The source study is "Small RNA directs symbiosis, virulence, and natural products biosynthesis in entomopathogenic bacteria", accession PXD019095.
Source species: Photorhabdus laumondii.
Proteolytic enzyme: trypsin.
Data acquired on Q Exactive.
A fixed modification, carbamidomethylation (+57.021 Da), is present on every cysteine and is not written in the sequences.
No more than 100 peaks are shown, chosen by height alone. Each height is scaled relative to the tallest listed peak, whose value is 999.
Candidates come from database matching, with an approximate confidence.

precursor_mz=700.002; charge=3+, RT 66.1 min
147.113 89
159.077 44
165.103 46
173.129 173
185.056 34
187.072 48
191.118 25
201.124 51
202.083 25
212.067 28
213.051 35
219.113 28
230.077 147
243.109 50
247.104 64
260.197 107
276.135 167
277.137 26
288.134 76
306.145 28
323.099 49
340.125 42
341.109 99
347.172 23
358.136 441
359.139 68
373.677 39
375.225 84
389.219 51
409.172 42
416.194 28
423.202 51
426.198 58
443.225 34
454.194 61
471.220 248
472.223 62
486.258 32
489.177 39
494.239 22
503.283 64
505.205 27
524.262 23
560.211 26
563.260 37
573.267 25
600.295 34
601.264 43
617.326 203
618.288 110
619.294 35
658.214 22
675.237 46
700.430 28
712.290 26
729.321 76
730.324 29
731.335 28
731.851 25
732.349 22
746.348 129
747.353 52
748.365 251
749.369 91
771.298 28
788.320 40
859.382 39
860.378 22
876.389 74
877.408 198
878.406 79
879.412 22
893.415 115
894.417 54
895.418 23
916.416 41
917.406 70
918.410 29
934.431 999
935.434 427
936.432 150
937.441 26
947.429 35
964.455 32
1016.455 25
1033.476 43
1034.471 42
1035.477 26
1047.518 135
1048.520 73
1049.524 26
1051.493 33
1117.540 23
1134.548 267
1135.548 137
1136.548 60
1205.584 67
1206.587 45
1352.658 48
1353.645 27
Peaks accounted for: y1 147.113, int(AS) 159.077, int(SI-CO) 173.129, int(GE) 187.072, int(FA-CO) 191.118, int(SI) 201.124, a2 202.083, b2-H2O 212.067, b2-NH3 213.051, int(FA) 219.113, b2 230.077, int(NQ) 243.109, y2 260.197, int(FQ) 276.135, int(FQ) isotope 277.137, int(FAS-H2O) 288.134, int(FAS) 306.145, b3-H2O 340.125, b3-NH3 341.109, int(QFA) 347.172, b3 358.136, b3 isotope 359.139, y3 375.225, int(QIF) 389.219, int(FQF) 423.202, a4 443.225, b4-NH3 454.194, b4 471.220, b4 isotope 472.223, y4-NH3 486.258, int(MNQD) 489.177, int(FQFA) 494.239, y4 503.283, y9^2 524.262, b5-NH3 601.264, y5 617.326, b5 618.288, b5 isotope 619.294, b6-NH3 729.321, b6-NH3 isotope 730.324, b6-NH3 2nd isotope 731.335, y13-H2O^2 731.851, y13-H2O^2 isotope 732.349, b6 746.348, b6 isotope 747.353, y6 748.365, y6 isotope 749.369, b7-NH3 876.389, y7 877.408, y7 isotope 878.406, y7 2nd isotope 879.412, b7 893.415, b7 isotope 894.417, b7 2nd isotope 895.418, y8-H2O 916.416, y8-NH3 917.406, y8-NH3 isotope 918.410, y8 934.431, y8 isotope 935.434, y8 2nd isotope 936.432, y8 3rd isotope 937.441, b8-NH3 947.429, b8 964.455, b9-H2O 1033.476, b9-H2O isotope 1034.471, b9-H2O 2nd isotope 1035.477, y9 1047.518, y9 isotope 1048.520, y9 2nd isotope 1049.524, b9 1051.493, y10 1134.548, y10 isotope 1135.548, y10 2nd isotope 1136.548, y11 1205.584, y11 isotope 1206.587, y12 1352.658, y12 isotope 1353.645
Proposed sequence: DNQIFQFASIGEMNQDLK (99%)
PTMs: none
Protein match: Acyl-[acyl-carrier-protein]--UDP-N-acetylglucosamine O-acyltransferase (lpxA, Q7N8N5)
Location: 59-76
Precursor neutral mass: 2096.984 Da
Order not shown by the fragments: D1-N2